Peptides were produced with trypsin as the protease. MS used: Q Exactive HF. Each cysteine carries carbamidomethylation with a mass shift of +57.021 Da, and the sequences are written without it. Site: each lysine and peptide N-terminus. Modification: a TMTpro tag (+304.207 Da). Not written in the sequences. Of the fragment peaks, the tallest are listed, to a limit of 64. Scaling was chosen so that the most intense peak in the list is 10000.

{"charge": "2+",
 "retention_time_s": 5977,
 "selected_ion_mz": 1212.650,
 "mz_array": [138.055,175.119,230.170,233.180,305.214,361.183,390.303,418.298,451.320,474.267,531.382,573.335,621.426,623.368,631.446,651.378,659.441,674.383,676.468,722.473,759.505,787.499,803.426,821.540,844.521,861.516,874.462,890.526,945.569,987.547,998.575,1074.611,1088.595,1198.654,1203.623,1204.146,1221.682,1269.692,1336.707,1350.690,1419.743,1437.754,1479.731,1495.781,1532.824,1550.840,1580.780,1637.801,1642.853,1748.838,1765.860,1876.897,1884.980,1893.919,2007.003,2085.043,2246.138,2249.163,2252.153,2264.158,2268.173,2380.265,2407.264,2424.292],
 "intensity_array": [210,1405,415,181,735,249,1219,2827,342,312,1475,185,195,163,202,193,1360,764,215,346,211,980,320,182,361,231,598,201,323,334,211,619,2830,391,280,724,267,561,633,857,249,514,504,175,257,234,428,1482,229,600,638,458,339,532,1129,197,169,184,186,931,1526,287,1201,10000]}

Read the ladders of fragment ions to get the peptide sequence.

For precursor m/z 1212.650 and charge 2+: neutral mass 2423.285 Da.

y ladder from the C-terminus, baseline water + proton = 19.018:
y1 175.119: +156.101 = R
y? 361.183: +186.064 = possibly W, or A + D, or E + G (order not shown)
y? 474.267: +113.084 = L/I
y? 573.335: +99.068 = V
y? 674.383: +101.048 = T
y? 803.426: +129.043 = E
y? 874.462: +71.036 = A
y? 987.547: +113.085 = L/I
y? 1088.595: +101.048 = T
y? 1203.623: +115.028 = D
y? 1350.690: +147.067 = F
y? 1479.731: +129.041 = E
y? 1580.780: +101.049 = T
y? 1637.801: +57.021 = G
y? 1765.860: +128.059 = Q
y? 1893.919: +128.059 = Q
y? 2007.003: +113.084 = L/I
Going from the last y ion to the whole peptide (MH+): 417.29 = L/I with the terminal +304.21

With a proton (1.007) as the starting point, the b ladder from the N-terminus reads:
b1 418.298: +417.291 = L/I with the terminal +304.21
b2 531.382: +113.084 = L/I
b3 659.441: +128.059 = Q
b4 787.499: +128.058 = Q
b5 844.521: +57.022 = G
b6 945.569: +101.048 = T
b7 1074.611: +129.042 = E
b8 1221.682: +147.071 = F
b9 1336.707: +115.025 = D
b10 1437.754: +101.047 = T
b11 1550.840: +113.086 = L/I

That gives LLQQGTEFDTLAETVL<gap 186.064>R; these steps do not settle the rest. Mass does not tell L from I, so L stands for either.

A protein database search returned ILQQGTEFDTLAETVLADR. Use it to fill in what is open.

186.064: AD, 186.064 by calculation
The whole peptide comes to 2423.287 Da, against 2423.285 measured.

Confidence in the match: high
Fragment assignments: 175.12 = y1+; 305.21 = intact tag; 361.18 = y3+; 390.30 = a1+; 418.30 = b1+; 474.27 = y4+; 531.38 = b2+; 573.34 = y5+; 631.45 = a3+; 659.44 = b3+; 674.38 = y6+; 759.51 = a4+; 787.50 = b4+; 803.43 = y7+; 844.52 = b5+; 874.46 = y8+; 945.57 = b6+; 987.55 = y9+; 1074.61 = b7+; 1088.60 = y10+; 1203.62 = y11+; 1204.15 = precursor-NH3++; 1221.68 = b8+; 1336.71 = b9+; 1350.69 = y12+; 1419.74 = b10-H2O+; 1437.75 = b10+; 1479.73 = y13+; 1532.82 = b11-H2O+; 1550.84 = b11+; 1580.78 = y14+; 1637.80 = y15+; 1748.84 = y16-NH3+; 1765.86 = y16+; 1876.90 = y17-NH3+; 1893.92 = y17+; 2007.00 = y18+; 2424.29 = precursor+